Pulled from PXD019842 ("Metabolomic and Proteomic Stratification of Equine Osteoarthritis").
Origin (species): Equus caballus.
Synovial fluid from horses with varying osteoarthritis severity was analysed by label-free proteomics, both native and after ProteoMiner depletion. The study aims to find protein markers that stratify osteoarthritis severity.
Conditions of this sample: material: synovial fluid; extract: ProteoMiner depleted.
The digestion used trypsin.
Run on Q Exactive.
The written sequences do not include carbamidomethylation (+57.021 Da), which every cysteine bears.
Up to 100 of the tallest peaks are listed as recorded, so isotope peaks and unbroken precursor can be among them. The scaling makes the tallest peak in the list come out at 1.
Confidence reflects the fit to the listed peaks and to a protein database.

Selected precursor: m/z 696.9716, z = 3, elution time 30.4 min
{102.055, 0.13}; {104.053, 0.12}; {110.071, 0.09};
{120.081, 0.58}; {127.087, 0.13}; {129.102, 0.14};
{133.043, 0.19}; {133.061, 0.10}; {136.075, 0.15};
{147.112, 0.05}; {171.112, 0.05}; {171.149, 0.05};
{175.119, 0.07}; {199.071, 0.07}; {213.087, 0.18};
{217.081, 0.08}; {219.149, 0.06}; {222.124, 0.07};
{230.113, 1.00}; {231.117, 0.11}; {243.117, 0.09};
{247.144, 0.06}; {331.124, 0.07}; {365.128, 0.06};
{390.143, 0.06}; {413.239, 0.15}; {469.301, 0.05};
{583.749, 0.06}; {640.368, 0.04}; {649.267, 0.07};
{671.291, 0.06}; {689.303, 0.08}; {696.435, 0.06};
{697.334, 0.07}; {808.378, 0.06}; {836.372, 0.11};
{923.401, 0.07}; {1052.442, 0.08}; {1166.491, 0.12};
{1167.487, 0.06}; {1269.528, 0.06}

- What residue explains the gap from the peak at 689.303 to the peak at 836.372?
  Observed difference: 147.069. Matching residue: phenylalanine (F). Residue mass: 147.068.

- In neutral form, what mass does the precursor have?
  (m/z − 1.00728) × 3 = 2087.893 Da.

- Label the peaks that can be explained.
  - 102.055: immonium E
- 104.053: immonium M
- 120.081: immonium F
- 133.043: a1
- 133.061: y1
- 171.112: internal-LG
- 199.071: internal-SE-H2O
- 213.087: y2-NH3
- 217.081: internal-SE
- 219.149: internal-VF-CO
- 230.113: y2
- 231.117: internal-MV
- 247.144: internal-VF
- 331.124: internal-SEN
- 365.128: internal-FGC
- 390.143: y3
- 583.749: b10++
- 649.267: b11++
- 671.291: b6-H2O
- 689.303: b6
- 808.378: a7
- 836.372: b7
- 923.401: b8
- 1052.442: b9
- 1166.491: b10
- 1167.487: b10 iso1

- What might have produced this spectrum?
  1) CRDLGSFSENMVVFGCPN: 0.99

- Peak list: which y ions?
  y1, y2 and y3.

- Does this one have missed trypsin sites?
  The chain stayed uncut after R2, which makes 1.

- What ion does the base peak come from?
  The ion y2 gives the peak at m/z 230.113; it corresponds to the last 2 residues (PN), charge 1+.

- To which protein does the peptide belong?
  Complement C3 (C3, A0A9L0RG95), residues 1719 to 1736.